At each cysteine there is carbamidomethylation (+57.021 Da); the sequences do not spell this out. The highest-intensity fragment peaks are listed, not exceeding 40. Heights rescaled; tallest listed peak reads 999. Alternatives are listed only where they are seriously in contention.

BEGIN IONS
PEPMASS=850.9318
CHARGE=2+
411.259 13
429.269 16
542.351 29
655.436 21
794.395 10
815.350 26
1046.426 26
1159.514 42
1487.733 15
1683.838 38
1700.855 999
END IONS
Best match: LTK[hydroxyisobutyryl]IICAQQCSHR
Probability correct: 40%
Ions assigned:
815.350 y6
1046.426 y8
1159.514 y9
794.395 y12^2+
429.269 b3
542.351 b4
655.436 b5
411.259 b3-H2O
1700.855 parent

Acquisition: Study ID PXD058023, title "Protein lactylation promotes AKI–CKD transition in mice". The analysed material came from Mus musculus. Proteolysis was carried out with trypsin. Spectra from timsTOF Pro. The peak lists were processed by MaxQuant, which moves fragments of known charge to their 1+ m/z.